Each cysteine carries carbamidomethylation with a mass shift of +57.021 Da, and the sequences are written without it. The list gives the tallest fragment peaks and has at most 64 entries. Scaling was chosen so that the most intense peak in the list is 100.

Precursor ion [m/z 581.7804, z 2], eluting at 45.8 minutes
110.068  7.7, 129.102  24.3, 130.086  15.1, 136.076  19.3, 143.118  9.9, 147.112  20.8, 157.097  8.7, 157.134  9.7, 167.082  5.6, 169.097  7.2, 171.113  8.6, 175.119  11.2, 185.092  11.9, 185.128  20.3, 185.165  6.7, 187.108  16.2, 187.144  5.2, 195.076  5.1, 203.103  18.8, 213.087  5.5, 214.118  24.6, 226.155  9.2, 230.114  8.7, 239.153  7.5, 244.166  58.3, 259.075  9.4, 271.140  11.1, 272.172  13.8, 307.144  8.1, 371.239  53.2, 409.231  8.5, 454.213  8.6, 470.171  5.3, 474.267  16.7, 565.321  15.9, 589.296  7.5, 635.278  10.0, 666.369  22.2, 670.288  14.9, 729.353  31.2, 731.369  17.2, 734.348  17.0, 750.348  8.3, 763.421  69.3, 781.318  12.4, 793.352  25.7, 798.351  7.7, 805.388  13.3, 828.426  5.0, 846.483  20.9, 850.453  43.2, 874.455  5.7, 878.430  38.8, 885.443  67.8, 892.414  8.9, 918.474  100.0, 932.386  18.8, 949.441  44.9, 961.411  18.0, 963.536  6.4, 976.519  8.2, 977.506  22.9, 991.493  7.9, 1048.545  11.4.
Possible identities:
1. NVGVGM[+15.9949]DGIER: fairly confident
Modified residues: oxidation on M6; Chemical formula: C46H79N15O18S; Calculated mass: 1161.5448 Da; Precursor error: +1.2 ppm; Share of listed intensity explained: 22%; Cleavages seen: 6 of 10; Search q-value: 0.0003; Source protein: Secreted protein (g.18924, A0A1B6F0V6); Neutral mass: 1161.546 Da
Fragment ions:
110.068  7.7 [none], 129.102  24.3 [none], 130.086  15.1 [none], 136.076  19.3 [none], 143.118  9.9 [none], 147.112  20.8 [none], 157.097  8.7 [none], 157.134  9.7 [none], 167.082  5.6 [none], 169.097  7.2 [none], 171.113  8.6 [none], 175.119  11.2 [y1], 185.092  11.9 [none], 185.128  20.3 [none], 185.165  6.7 [none], 187.108  16.2 [none], 187.144  5.2 [none], 195.076  5.1 [none], 203.103  18.8 [none], 213.087  5.5 [none], 214.118  24.6 [b2], 226.155  9.2 [none], 230.114  8.7 [none], 239.153  7.5 [none], 244.166  58.3 [none], 259.075  9.4 [none], 271.140  11.1 [b3], 272.172  13.8 [none], 307.144  8.1 [none], 371.239  53.2 [none], 409.231  8.5 [none], 454.213  8.6 [none], 470.171  5.3 [none], 474.267  16.7 [y4], 565.321  15.9 [none], 589.296  7.5 [y5], 635.278  10.0 [none], 666.369  22.2 [none], 670.288  14.9 [none], 729.353  31.2 [y7-CH4SO], 731.369  17.2 [none], 734.348  17.0 [none], 750.348  8.3 [none], 763.421  69.3 [none], 781.318  12.4 [none], 793.352  25.7 [y7], 798.351  7.7 [none], 805.388  13.3 [none], 828.426  5.0 [y8-CH4SO], 846.483  20.9 [none], 850.453  43.2 [none], 874.455  5.7 [none], 878.430  38.8 [none], 885.443  67.8 [y9-CH4SO], 892.414  8.9 [y8], 918.474  100.0 [none], 932.386  18.8 [none], 949.441  44.9 [y9], 961.411  18.0 [none], 963.536  6.4 [none], 976.519  8.2 [none], 977.506  22.9 [none], 991.493  7.9 [none], 1048.545  11.4 [none].
Probably mixed in: TTYQTDFCK [z=2] - 147.112 y1, 203.103 b2, 307.144 y2, 454.213 y3, 670.288 y5, 798.351 y6, 961.411 y7

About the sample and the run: Conditions of this sample: organism: Cuerna striata; material: spermatostyles (pooled from several males); extract: SDS-PAGE gel slice, in-gel tryptic digest; fraction: gel slice 4. Digestion was done with trypsin. The spectra were recorded on Orbitrap Fusion Lumos.